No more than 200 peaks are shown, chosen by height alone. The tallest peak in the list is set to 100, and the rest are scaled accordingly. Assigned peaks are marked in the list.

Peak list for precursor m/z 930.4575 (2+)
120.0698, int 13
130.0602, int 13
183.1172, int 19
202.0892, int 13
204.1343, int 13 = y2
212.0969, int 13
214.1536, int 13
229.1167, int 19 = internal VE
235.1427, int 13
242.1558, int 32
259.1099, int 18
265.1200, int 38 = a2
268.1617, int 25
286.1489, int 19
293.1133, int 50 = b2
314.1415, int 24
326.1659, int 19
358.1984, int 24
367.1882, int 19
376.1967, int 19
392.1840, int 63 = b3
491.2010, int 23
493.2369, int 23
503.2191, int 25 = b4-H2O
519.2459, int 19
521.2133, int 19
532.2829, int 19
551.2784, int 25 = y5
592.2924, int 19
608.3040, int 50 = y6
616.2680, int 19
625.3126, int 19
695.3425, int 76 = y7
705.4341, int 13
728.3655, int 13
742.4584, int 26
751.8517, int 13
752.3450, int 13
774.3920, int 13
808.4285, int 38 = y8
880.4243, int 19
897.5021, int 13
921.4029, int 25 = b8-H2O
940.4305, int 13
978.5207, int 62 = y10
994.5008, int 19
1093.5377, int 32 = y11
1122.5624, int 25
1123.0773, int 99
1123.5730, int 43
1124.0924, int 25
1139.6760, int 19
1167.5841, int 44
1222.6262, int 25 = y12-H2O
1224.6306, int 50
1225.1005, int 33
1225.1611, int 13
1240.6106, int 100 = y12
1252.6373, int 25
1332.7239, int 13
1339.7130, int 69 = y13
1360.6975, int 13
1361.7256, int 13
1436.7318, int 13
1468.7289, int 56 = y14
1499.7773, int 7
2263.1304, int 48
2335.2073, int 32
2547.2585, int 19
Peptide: EYVEVFDGLLSGPSYGK
Confidence in the match: 99%
Chemical formula: C86H126N18O28
Mass error: +0.8 ppm
Bonds covered: 11 of 16
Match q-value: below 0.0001
Order not shown by the fragments: E1-Y2, G8-L9, P13-Y15, G16-K17

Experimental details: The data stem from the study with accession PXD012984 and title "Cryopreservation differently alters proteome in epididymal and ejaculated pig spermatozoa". Organism: Sus scrofa domesticus. Conditions of this sample: material: spermatozoa. Proteolytic enzyme: trypsin. Instrument | TripleTOF 5600.